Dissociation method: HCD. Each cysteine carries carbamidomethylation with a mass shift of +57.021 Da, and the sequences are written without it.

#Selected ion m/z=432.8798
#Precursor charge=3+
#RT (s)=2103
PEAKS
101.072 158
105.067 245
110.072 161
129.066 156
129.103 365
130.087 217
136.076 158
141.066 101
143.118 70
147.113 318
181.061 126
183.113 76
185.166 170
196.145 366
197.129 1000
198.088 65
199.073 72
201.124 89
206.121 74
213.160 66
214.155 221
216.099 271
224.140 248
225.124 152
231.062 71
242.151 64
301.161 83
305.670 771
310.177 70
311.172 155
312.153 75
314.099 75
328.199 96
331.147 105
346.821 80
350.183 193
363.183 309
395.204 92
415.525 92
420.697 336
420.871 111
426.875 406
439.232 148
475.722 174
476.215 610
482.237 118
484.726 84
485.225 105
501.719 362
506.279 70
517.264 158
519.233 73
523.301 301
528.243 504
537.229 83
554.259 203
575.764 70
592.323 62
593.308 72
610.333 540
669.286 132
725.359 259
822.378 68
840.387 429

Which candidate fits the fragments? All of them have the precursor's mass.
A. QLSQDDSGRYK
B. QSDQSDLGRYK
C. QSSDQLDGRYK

A; QLSQDDSGRYK. Ion matches (b and y): 13 for A, 5 for B and 5 for C.

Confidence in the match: 0.99
What each peak is:
  101.072 a1
  129.103 y1-H2O
  130.087 y1-NH3
  136.076 immonium Y
  147.113 y1
  183.113 LS-H2O internal
  198.088 SQ-H2O internal
  201.124 LS internal
  214.155 a2
  216.099 SQ internal
  224.140 b2-H2O
  225.124 b2-NH3
  231.062 DD internal
  242.151 b2
  301.161 SGR internal
  305.670 y5²⁺
  310.177 y2
  311.172 b3-H2O
  312.153 b3-NH3
  363.183 y6²⁺
  420.697 y7²⁺
  426.875 precursor-H2O³⁺
  439.232 b4-H2O
  475.722 y8-H2O²⁺
  476.215 y8-NH3²⁺
  484.726 y8²⁺
  485.225 b9-H2O²⁺
  506.279 y4-NH3
  519.233 y9-H2O²⁺
  523.301 y4
  528.243 y9²⁺
  554.259 b5-H2O
  575.764 b10²⁺
  592.323 y5-H2O
  593.308 y5-NH3
  610.333 y5
  669.286 b6-H2O
  725.359 y6
  822.378 y7-H2O
  840.387 y7